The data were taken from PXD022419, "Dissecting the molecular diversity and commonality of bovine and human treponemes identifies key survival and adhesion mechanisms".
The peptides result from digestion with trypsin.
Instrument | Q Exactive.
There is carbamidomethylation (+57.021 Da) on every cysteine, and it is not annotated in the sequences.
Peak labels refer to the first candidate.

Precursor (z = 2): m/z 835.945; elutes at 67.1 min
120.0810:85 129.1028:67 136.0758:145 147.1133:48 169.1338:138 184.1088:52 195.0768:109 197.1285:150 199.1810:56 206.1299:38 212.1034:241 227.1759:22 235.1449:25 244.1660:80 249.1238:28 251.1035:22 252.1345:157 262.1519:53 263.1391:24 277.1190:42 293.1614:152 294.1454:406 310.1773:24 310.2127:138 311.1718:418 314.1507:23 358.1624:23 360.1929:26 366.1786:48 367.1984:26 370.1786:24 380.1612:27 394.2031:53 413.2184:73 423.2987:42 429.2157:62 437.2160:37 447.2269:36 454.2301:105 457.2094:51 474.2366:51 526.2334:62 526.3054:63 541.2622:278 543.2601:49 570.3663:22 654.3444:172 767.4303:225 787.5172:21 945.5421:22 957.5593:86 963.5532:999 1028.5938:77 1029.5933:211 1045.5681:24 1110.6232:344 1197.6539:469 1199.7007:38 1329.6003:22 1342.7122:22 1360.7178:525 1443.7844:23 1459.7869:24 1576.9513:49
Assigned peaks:
y1 +K	147.1133
y2 +Y	310.1773
y3 +G	367.1984
y4 +S	454.2301
y5 +S	541.2622
y6 +L	654.3444
y7 +L	767.4303
y9 +PV	963.5532
y10 +F	1110.6232
y11 +S	1197.6539
y12 +Y	1360.7178
y13 +V	1459.7869
b2 +NP	212.1034
b3 +V	311.1718
b4 +Y	474.2366
y1-H2O	129.1028
y9-H2O	945.5421
y12-H2O	1342.7122
b2-NH3	195.0768
b3-H2O	293.1614
b3-NH3	294.1454
b4-NH3	457.2094
b5-H2O	543.2601
a2	184.1088
int. PV-CO	169.1338
int. PV	197.1285
int. LL-CO	199.1810
int. LL	227.1759
int. VY-CO	235.1449
int. YS	251.1035
int. VY	263.1391
int. PVL	310.2127
int. PVY	360.1929
int. PVLL	423.2987
int. PVYS	447.2269
imm. F	120.0810
imm. Y	136.0758
Likeliest peptide: NPVYSFPVLLSSGYK
Match probability: 99%
Elemental formula: C80H119N17O22
Theoretical neutral mass: 1669.8716 Da
Intensity explained: 80%
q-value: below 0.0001